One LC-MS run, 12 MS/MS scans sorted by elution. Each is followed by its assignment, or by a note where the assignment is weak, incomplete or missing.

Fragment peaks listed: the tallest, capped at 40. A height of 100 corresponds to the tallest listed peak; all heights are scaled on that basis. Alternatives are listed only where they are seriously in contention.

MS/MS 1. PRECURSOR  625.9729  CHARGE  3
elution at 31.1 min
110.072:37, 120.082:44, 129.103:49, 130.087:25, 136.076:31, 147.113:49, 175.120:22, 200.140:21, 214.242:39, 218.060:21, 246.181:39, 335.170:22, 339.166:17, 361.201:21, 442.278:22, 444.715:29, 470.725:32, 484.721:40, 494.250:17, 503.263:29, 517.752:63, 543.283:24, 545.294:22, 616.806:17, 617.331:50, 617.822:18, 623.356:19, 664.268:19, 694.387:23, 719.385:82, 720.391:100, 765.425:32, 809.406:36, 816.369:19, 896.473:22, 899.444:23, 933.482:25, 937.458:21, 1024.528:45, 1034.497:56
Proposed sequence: GAYH(+57.02)PFTHVYTPSDVK, probability 20%; alternatively GAYHPFTH(+57.02)VYTPSDVK, probability 15%
Annotated peaks for the first candidate: y1-H2O at 129.103, y1 at 147.113, F immonium at 120.082, b8++ at 484.721, y2 at 246.181, H immonium at 110.072, y7 at 809.406, Y immonium at 136.076, y1-NH3 at 130.087, y5 at 545.294

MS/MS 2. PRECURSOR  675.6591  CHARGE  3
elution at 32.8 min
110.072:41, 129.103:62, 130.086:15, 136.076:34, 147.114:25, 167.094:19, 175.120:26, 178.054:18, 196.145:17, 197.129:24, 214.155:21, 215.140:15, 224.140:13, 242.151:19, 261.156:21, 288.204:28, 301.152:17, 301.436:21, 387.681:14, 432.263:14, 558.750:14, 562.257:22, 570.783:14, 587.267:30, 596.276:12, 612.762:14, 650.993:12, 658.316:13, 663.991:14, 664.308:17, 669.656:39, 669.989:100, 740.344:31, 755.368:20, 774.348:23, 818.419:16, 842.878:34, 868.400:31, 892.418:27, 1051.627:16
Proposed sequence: QLVHELDQH(+57.02)QYC(+57.02)ELR, probability 40%; alternatively QLVHELD(+57.02)QHQYC(+57.02)ELR, probability 15%; alternatively QLVHE(+57.02)LDQHQYC(+57.02)ELR, probability 10%; alternatively QLVH(+57.02)ELDQHQYC(+57.02)ELR, probability 5%
Annotated peaks for the first candidate: precursor-NH3+++ at 669.989, H immonium at 110.072, precursor-H2O+++ at 669.656, Y immonium at 136.076, y12++ at 842.878, y6 at 868.400, y5 at 740.344, y8-NH3++ at 587.267, y2 at 288.204, y13++ at 892.418, y1 at 175.120, y11++ at 774.348, y12+++ at 562.257, a2 at 214.155, b2 at 242.151, b7-NH3 at 818.419, b9-NH3++ at 570.783, b2-H2O at 224.140

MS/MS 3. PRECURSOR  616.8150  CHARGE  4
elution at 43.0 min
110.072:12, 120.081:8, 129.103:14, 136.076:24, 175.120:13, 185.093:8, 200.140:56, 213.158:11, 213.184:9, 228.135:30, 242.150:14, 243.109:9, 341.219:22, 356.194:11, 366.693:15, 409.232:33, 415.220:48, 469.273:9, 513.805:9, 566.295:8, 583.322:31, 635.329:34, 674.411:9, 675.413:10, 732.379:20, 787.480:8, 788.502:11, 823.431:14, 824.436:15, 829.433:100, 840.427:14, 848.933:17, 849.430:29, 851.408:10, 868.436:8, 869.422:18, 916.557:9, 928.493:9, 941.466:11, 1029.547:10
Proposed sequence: NLLQNPSPYGVN(+0.98)HTVPPPEPHR, probability 80%
Annotated peaks: y7 at 829.433, a2 at 200.140, y7++ at 415.220, y5 at 635.329, y3 at 409.232, b5 at 583.322, b2 at 228.135, y15++ at 849.430, Y immonium at 136.076, b3 at 341.219, y6 at 732.379, y6++ at 366.693, internal LQ at 242.150, y15-H2O++ at 840.427, y1 at 175.120, H immonium at 110.072, y17++ at 941.466, internal LQN at 356.194, y9 at 1029.547, internal QN at 243.109, y8 at 928.493, b4 at 469.273, b5-NH3 at 566.295, internal PS at 185.093

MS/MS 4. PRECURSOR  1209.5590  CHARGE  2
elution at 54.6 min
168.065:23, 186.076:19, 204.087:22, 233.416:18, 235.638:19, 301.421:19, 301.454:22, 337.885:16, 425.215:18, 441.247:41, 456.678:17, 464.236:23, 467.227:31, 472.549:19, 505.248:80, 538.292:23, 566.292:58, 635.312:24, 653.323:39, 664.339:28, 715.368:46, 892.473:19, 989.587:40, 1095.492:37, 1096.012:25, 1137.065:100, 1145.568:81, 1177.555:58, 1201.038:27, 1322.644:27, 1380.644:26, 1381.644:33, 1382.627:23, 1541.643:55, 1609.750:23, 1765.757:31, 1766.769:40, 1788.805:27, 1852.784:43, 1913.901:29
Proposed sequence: IN(+0.98)THVSPVC(+57.02)LAETNDNFP(+15.99)GGMK, probability 45%; alternatively IN(+0.98)THVSPVC(+57.02)LAETNDNFPGGM(+15.99)K, probability 30%
Annotated peaks for the first candidate: y5 at 505.248, b5 at 566.292, y17 at 1852.784, b16 at 1766.769, b6 at 653.323, y20++ at 1095.492, b4 at 467.227, y16 at 1765.757, b17 at 1913.901, precursor-NH3++ at 1201.038, b12 at 1322.644, b6-H2O at 635.312, internal THVS at 425.215

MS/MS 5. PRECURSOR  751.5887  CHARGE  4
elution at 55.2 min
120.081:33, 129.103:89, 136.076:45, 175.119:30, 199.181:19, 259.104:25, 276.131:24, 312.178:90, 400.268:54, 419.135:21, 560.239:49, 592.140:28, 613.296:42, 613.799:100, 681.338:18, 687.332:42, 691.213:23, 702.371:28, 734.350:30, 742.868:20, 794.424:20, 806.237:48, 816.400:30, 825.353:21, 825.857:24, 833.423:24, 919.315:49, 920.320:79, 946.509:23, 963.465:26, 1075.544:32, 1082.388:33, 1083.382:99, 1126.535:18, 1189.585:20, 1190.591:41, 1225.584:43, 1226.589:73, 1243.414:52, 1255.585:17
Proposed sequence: no reliable match

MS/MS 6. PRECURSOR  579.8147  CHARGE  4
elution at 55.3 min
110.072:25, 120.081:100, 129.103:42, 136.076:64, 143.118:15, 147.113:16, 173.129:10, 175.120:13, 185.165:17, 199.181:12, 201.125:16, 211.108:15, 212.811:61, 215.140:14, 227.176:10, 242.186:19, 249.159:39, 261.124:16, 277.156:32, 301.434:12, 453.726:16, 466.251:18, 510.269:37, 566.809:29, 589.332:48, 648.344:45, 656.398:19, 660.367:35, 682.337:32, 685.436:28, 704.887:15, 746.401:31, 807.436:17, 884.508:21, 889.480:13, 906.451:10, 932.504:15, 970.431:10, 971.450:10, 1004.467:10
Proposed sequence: KPTQEGQHIIYITFAGGQISK, probability 90%
Annotated peaks: F immonium at 120.081, Y immonium at 136.076, y6 at 589.332, b11++ at 648.344, y1-H2O at 129.103, internal IY-CO at 249.159, b9++ at 510.269, y7 at 660.367, internal IY at 277.156, b13-H2O++ at 746.401, b10++ at 566.809, H immonium at 110.072, y8 at 807.436, y1 at 147.113, b8++ at 453.726, internal IS at 201.125, b12++ at 704.887, internal IT at 215.140, internal II-CO at 199.181, b8 at 906.451, internal IS-CO at 173.129, internal II at 227.176

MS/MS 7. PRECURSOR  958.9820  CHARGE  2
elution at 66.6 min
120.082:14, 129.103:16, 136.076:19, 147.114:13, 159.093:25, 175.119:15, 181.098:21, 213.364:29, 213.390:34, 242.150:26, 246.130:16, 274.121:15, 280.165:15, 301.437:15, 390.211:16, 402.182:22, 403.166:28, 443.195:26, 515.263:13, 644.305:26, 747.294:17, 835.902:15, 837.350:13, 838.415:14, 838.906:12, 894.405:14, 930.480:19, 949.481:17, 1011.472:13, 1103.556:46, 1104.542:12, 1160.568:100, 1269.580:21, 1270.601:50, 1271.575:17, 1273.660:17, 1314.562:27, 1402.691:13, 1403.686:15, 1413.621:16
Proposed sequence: LQC(+57.02)LEIPILSDRD(+57.02)C(+57.02)K, probability 40%; alternatively LQC(+57.02)LEIPILSD(+57.02)RDC(+57.02)K, probability 35%
Annotated peaks for the first candidate: y9 at 1160.568, internal C(+57.02)LE at 403.166, b2 at 242.150, b5 at 644.305, b3 at 402.182, y10 at 1273.660, y1-H2O at 129.103, y11 iso1 at 1403.686, y13++ at 838.415, y11 at 1402.691, y6 at 837.350, b4 at 515.263, y1 at 147.114

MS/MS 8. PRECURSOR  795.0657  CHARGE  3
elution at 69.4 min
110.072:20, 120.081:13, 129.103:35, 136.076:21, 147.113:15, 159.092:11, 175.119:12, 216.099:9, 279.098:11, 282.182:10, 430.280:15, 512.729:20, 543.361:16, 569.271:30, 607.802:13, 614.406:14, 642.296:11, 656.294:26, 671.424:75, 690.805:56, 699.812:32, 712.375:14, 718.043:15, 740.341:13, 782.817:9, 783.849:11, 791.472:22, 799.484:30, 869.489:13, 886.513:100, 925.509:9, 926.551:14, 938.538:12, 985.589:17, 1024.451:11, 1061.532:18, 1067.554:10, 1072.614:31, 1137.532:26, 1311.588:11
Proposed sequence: unassigned

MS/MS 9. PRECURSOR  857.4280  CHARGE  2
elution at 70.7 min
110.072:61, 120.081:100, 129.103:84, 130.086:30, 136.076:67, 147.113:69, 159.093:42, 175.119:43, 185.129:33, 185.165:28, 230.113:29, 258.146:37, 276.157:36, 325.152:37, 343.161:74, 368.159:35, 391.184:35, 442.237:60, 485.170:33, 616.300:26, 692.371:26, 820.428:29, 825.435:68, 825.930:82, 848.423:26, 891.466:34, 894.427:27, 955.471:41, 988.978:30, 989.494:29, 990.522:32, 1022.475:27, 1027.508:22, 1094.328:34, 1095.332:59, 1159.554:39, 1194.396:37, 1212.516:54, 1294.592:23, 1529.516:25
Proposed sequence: (+27.99)-VSQVLHQAVM(+15.99)SVDEK, probability 80%; alternatively VS(+27.99)QVLHQAVM(+15.99)SVDEK, probability 10%
Annotated peaks for the first candidate: y1-H2O at 129.103, b3 at 343.161, y1 at 147.113, H immonium at 110.072, b4 at 442.237, y10 at 1159.554, y2-H2O at 258.146, b3-H2O at 325.152, y2 at 276.157, y3 at 391.184, b8 at 891.466, b9 at 990.522, y1-NH3 at 130.086, b7 at 820.428, y8 at 894.427, y9 at 1022.475, b6 at 692.371, precursor-H2O++ at 848.423

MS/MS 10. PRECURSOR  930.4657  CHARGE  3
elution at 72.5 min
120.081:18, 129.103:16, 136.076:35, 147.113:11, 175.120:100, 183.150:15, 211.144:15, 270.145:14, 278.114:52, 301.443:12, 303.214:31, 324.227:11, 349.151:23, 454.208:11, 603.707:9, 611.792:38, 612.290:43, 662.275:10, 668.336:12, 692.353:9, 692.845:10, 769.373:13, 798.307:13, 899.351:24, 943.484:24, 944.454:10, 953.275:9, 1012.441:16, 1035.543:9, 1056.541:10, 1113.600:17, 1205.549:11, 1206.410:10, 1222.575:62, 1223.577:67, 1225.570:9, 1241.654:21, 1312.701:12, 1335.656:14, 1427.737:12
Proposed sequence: YNAPDTPALLQQAALPLLTNDDC(+47.98)KR, probability 90%
Annotated peaks: y1 at 175.120, y10 iso1 at 1223.577, y10 at 1222.575, b2 at 278.114, y10++ iso1 at 612.290, y10++ at 611.792, Y immonium at 136.076, y2 at 303.214, y7 at 899.351, b3 at 349.151, y8 at 1012.441, internal LP at 211.144, internal LP-CO at 183.150, internal TPA at 270.145, y11 at 1335.656, y6 at 798.307, y11++ at 668.336, y10-NH3 at 1205.549, internal LPL at 324.227, y3 at 454.208, b10 at 1056.541, b6 at 662.275

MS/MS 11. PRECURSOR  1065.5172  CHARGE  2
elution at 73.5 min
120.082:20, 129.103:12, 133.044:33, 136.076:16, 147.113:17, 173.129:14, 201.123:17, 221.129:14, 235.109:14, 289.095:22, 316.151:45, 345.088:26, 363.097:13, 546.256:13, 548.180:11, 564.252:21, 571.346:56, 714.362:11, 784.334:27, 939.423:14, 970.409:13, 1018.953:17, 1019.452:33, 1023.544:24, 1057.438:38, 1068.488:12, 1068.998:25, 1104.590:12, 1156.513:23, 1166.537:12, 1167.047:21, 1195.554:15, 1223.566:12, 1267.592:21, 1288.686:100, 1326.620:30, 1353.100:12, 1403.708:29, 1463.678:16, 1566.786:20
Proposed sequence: SLDFTYDPSGFS(+27.99)TLPDLVK, probability 65%; alternatively SLDFTYDPSGFST(+27.99)LPDLVK, probability 20%
Annotated peaks for the first candidate: y12 at 1288.686, y5 at 571.346, b3 at 316.151, y13 at 1403.708, F immonium at 120.082, y14 at 1566.786, y1 at 147.113, b2 at 201.123, Y immonium at 136.076, a2 at 173.129, b8 at 939.423, b5-H2O at 546.256, y1-H2O at 129.103, y10 at 1104.590

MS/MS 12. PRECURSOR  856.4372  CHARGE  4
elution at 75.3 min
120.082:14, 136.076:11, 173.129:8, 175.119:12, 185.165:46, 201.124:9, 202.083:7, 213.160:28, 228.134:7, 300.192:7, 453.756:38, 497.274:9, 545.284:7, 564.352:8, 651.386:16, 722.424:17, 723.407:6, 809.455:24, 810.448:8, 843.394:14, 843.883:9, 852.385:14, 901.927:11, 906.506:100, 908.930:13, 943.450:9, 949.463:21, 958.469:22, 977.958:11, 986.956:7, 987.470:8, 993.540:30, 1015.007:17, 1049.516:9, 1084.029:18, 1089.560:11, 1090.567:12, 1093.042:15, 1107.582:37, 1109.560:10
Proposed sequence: VLSFSSVSDVHSH(+57.02)FESLISSINSPSASYILR, probability 15%; alternatively VLSFSSVSDVH(+57.02)SHFESLISSINSPSASYILR, probability 10%; alternatively VLSFSSVSDVHSHFE(+57.02)SLISSINSPSASYILR, probability 5%; alternatively VLSFSSVSD(+57.02)VHSHFESLISSINSPSASYILR, probability 5%
Annotated peaks for the first candidate: y8 at 906.506, a2 at 185.165, y8++ at 453.756, y10 at 1107.582, y9 at 993.540, b2 at 213.160, y7 at 809.455, b17++ at 958.469, b17-H2O++ at 949.463, b18++ at 1015.007, y6 at 722.424, y5 at 651.386, b20-H2O++ at 1093.042, F immonium at 120.082, y10-NH3 at 1090.567, y1 at 175.119, Y immonium at 136.076, b16++ at 901.927, y19++ at 1089.560, y9++ at 497.274, internal LS at 201.124, b19-H2O++ at 1049.516, internal LS-CO at 173.129, y4 at 564.352, internal IN at 228.134, b3 at 300.192, internal NS at 202.083, y10-H2O++ at 545.284

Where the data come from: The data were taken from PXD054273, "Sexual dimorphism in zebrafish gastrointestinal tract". Sample species: Danio rerio. The sample: material: gastrointestinal tract. Digestion of the proteins employed trypsin. MS instrument: Q Exactive HF | fragmentation: HCD.